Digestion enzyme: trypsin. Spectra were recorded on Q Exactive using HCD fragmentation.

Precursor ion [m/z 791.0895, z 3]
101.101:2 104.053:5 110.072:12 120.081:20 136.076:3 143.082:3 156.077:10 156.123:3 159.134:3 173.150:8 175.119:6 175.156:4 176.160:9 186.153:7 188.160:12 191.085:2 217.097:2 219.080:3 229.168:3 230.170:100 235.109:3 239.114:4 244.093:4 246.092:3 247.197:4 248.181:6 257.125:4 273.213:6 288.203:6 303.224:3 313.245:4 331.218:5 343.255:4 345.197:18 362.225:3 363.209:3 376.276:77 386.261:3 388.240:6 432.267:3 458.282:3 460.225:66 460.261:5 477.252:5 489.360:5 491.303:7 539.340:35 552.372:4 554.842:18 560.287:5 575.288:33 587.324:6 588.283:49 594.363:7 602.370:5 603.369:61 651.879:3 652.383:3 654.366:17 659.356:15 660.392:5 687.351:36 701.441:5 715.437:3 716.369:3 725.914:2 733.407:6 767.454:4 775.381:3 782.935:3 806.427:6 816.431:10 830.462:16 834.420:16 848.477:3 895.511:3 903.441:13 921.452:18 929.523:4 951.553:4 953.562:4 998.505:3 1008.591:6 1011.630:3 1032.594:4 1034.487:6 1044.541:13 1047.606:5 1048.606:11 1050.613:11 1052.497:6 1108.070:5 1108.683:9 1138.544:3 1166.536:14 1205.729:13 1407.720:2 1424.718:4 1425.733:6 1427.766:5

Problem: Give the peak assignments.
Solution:
376.28 → y1+ +K(tmt)
491.30 → y2+ +D
654.37 → y3+ +Y
1011.63 → y4+ +K(tmt)
1108.68 → y5+ +P
554.84 → y5++
1205.73 → y6+ +P
603.37 → y6++
660.39 → y7++ +N
725.91 → y8++ +M
345.20 → b1+ +(tmt)-D
460.23 → b2+ +D
588.28 → b3+ +Q
687.35 → b4+ +V
834.42 → b5+ +F
921.45 → b6+ +S
1052.50 → b7+ +M
1166.54 → b8+ +N
998.51 → b13++
594.36 → y6-H2O++
651.88 → y7-NH3++
903.44 → b6-H2O+
1034.49 → b7-H2O+
560.29 → a3+
659.36 → a4+
806.43 → a5+
1138.54 → a8+
191.09 → SM-CO internal
217.10 → FS-H2O internal
219.08 → SM internal
235.11 → FS internal
244.09 → DQ internal
246.09 → MN internal
552.37 → PPK(tmt) internal
715.44 → PPK(tmt)Y internal
733.41 → PK(tmt)YD internal
830.46 → PPK(tmt)YD internal
104.05 → immonium M
120.08 → immonium F
136.08 → immonium Y
230.17 → whole tag
652.38 → y7-NH3++ M+1

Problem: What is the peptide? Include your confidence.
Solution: (tmt)-DDQVFSMNPPK(tmt)YDK(tmt)
Confidence: high, 99%